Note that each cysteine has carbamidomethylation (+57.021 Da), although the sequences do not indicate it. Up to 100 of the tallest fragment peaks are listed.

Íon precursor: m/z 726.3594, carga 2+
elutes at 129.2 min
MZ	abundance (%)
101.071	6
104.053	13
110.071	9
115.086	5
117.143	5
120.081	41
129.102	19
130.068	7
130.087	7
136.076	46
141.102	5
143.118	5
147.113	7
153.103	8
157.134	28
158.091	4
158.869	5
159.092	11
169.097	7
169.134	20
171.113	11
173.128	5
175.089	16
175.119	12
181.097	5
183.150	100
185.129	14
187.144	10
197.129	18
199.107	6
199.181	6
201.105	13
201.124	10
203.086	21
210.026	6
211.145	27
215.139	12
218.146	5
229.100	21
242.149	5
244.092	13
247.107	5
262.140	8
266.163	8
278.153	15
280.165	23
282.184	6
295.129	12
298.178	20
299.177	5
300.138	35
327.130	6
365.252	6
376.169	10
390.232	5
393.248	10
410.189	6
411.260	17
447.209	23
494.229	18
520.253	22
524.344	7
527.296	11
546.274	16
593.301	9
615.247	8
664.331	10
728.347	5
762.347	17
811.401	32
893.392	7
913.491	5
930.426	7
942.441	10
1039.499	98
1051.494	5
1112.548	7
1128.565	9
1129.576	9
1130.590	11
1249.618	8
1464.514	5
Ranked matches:
  MAPLPMFAVTDMK (confident)
PTMs: none
Molecular formula: C65H106N14O17S3
Calculated monoisotopic mass: 1450.7023 Da
Share of listed intensity explained: 38%
Cleavages seen: 10 of 12
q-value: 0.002
Protein: alpha-mannosidase (DPMN_035724, A0A9D4M9P2)
Observed mass: 1450.704 Da
Termini: one end was not made by the enzyme
Residues the ladder does not order: M1-A2, T10-D11
Ion assignments:
m/z 104.053: imm. M
m/z 120.081: imm. F
m/z 129.102: y1-H2O
m/z 130.087: y1-NH3
m/z 147.113: y1
m/z 175.089: a2
m/z 203.086: b2
m/z 278.153: y2
m/z 282.184: APL internal
m/z 300.138: b3
m/z 376.169: PMF internal
m/z 447.209: PMFA internal
m/z 494.229: y4
m/z 520.253: y9++
m/z 546.274: PMFAV internal
m/z 593.301: y5
m/z 664.331: y6
m/z 811.401: y7
m/z 942.441: y8
m/z 1039.499: y9
m/z 1249.618: y11

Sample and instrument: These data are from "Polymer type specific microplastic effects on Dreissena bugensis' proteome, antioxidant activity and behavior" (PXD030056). In terms of species, the sample is from Dreissena rostriformis bugensis. Sample conditions: material: digestive gland. Peptides were produced with trypsin as the protease. The measurements were made on Q Exactive HF-X.